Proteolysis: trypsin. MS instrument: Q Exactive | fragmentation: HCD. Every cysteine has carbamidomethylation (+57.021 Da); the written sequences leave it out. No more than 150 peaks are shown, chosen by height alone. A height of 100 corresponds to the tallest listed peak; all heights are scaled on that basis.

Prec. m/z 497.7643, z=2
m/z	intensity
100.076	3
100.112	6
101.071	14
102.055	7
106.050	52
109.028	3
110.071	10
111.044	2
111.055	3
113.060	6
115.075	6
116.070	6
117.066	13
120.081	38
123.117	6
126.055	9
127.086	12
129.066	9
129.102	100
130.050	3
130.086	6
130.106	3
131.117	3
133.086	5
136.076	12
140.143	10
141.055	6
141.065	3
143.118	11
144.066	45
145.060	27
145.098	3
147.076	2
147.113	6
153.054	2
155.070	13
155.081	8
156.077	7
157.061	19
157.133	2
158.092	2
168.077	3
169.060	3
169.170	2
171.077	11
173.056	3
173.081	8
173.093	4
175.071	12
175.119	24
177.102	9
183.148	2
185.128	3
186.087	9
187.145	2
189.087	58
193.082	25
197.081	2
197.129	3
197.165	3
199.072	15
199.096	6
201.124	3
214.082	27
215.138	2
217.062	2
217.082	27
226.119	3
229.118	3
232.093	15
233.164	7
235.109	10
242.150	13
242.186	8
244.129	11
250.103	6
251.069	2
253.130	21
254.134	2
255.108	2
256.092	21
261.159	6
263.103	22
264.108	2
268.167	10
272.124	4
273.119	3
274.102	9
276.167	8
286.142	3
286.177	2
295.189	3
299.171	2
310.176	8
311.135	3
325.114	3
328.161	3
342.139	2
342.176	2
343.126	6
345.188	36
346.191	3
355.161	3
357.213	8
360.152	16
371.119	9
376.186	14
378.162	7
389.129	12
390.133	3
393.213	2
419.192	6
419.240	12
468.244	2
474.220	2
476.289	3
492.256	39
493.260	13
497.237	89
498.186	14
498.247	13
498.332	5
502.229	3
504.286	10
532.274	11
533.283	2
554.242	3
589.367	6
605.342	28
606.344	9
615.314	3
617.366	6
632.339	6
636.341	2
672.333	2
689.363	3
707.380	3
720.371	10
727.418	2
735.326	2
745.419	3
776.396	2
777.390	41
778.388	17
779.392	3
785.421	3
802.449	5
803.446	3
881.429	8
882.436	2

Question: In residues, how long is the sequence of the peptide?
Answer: Length: 9 residues.

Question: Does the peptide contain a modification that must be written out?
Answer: Nope.

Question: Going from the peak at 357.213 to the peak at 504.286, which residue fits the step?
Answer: The residue mass of phenylalanine (F) is 147.068, which matches the gap of 147.073.

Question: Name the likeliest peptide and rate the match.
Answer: IKDFLQGSS, 0.99

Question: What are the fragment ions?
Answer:
106.050: y1
193.082: y2
250.103: y3
378.162: y4
881.429: y8
242.186: b2
357.213: b3
504.286: b4
617.366: b5
745.419: b6
802.449: b7
175.071: y2-H2O
232.093: y3-H2O
360.152: y4-H2O
474.220: y5-NH3
735.326: y7-H2O
244.129: b4-NH3²⁺
727.418: b6-H2O
785.421: b7-NH3
393.213: b7-NH3²⁺
476.289: a4
589.367: a5
101.071: Q immonium
120.081: F immonium
803.446: b7 isotope
882.436: y8 isotope

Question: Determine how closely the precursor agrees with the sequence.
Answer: By calculation the m/z is 497.7638, which means an error of +0.9 ppm.

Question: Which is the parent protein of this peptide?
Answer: Desmoplakin (DSP, P15924), residues 2250 to 2258.

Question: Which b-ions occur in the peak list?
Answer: b2, b3, b4, b5, b6 and b7.